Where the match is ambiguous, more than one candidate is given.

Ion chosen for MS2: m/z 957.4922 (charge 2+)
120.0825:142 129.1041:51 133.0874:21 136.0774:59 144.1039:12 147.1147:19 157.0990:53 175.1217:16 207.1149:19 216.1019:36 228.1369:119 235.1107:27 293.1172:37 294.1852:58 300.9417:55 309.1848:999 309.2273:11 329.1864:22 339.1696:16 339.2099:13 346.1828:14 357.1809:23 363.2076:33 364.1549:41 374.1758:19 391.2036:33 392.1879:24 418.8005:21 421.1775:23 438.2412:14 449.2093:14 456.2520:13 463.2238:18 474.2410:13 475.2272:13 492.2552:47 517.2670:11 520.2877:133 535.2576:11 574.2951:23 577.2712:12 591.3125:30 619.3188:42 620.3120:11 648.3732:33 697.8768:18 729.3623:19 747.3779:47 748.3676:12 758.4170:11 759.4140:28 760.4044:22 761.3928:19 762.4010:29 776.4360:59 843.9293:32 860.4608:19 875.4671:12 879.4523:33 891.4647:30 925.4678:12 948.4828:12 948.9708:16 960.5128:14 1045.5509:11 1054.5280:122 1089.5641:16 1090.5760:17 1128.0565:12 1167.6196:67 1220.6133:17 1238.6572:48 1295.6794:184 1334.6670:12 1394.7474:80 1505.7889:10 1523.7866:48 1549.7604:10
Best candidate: GVAYEVGAIYDQKPEFK
Posterior probability: 90%
Mods: none
Elemental formula: C89H132N20O27
Monoisotopic mass: 1912.9571 Da
Mass error: +6.7 ppm
Matched intensity: 53%
Cleavages seen: 14 of 16
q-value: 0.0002
Protein: Phenylalanine--tRNA ligase beta subunit (pheT, A0AAW9K3W0)
Observed mass: 1912.970 Da
Interpreted peaks:
ion	m/z
immonium F	120.08
a2	129.10
immonium Y	136.08
y1	147.11
b2	157.10
internal AY-CO	207.11
b3	228.14
internal AY	235.11
internal YE	293.12
y2	294.19
internal EVGA	357.18
a4	363.21
internal AYE	364.15
internal PEF	374.18
b4	391.20
internal YEV	392.19
internal YEVG	449.21
internal VAYE	463.22
y4	520.29
internal YDQK	535.26
b6	619.32
y5	648.37
y12++	697.88
b8-H2O	729.36
b8	747.38
y6-NH3	759.41
y13++	762.40
y6	776.44
y14++	843.93
b9	860.46
y15++	879.45
y7	891.46
precursor-H2O++	948.48
y8	1054.53
y9	1167.62
y10	1238.66
y11	1295.68
y12	1394.75
y13-H2O	1505.79
y13	1523.79

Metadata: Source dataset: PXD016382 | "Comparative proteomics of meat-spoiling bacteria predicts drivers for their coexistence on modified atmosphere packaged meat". Conditions of this sample: material: bacterial cells; medium: meat simulation medium; time: exponential growth phase. Enzyme: trypsin. Mass spectrometer: Q Exactive HF-X. Fragmentation method: HCD.